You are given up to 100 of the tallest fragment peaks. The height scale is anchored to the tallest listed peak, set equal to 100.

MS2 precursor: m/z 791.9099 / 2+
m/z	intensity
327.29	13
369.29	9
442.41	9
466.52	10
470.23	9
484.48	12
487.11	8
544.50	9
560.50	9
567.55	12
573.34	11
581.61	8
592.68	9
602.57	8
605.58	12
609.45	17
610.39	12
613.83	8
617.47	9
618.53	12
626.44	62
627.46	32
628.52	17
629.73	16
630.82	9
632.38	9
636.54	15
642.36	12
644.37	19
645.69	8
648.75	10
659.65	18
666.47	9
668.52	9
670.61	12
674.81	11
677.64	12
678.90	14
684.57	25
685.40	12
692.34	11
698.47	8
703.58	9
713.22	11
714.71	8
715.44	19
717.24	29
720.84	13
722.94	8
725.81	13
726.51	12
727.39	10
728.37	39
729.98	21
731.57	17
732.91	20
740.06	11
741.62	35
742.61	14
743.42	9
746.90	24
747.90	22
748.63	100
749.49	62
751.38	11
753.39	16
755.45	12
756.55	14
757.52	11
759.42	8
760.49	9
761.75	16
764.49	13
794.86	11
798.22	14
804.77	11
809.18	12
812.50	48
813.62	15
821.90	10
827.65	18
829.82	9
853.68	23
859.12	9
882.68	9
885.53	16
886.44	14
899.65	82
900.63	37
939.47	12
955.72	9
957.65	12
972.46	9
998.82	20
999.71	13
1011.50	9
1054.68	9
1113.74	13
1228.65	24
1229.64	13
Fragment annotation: 626.44 is y5, 755.45 is y6, 812.50 is y7, 899.65 is y8, 998.82 is y9, 1113.74 is y10, 1228.65 is y11, 741.62 is y14²⁺, 470.23 is b5, 1054.68 is b11, 666.47 is b7-H2O, 753.39 is b8-H2O, 939.47 is b10-H2O, 327.29 is a4, 442.41 is a5, 627.46 is y5+i, 813.62 is y7+i, 900.63 is y8+i, 999.71 is y9+i, 1229.64 is y11+i
Potential peptides: {"TPGVDDVSGEPLIQR": 0.99}
Share of listed intensity explained: 29%; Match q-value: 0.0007; Stretches of unproven order: P2-V4, L12-R15

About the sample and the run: The study's record names Triticum aestivum and [Pennisetum] glaucum subsp. monodii. Recorded for this sample: extract: total protein, SDS-PAGE pre-fractionated, in-gel tryptic digest. Proteolytic enzyme: trypsin. Fragment spectra were generated by CID and measured on LTQ Orbitrap Elite. Fragment masses are of low resolution, good to about 0.5 m/z.